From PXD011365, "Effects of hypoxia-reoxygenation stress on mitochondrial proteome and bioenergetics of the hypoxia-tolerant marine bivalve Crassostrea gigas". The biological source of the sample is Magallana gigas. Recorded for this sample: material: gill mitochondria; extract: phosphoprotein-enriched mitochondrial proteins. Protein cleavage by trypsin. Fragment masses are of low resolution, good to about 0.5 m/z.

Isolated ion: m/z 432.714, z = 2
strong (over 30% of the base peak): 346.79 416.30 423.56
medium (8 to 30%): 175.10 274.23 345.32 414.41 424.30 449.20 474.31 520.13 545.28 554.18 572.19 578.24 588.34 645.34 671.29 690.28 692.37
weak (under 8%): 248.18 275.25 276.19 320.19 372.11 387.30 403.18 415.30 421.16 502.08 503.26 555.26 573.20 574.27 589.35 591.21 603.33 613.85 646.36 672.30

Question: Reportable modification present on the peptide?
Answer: No reportable modification.

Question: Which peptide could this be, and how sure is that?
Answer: GDFEAAVR, firm

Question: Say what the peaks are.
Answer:
175.10 y1
274.23 y2
345.32 y3
416.30 y4
545.28 y5
692.37 y6
346.79 y6 2+
320.19 b3
449.20 b4
520.13 b5
591.21 b6
690.28 b7
421.16 a4
423.56 precursor-H2O 2+

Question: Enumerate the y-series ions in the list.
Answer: y1, y2, y3, y4, y5 and y6.

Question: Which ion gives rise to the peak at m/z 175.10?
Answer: That's y1 at m/z 175.10, in other words the last residue (R), charge 1+.

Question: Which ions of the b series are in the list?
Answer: b3, b4, b5, b6 and b7.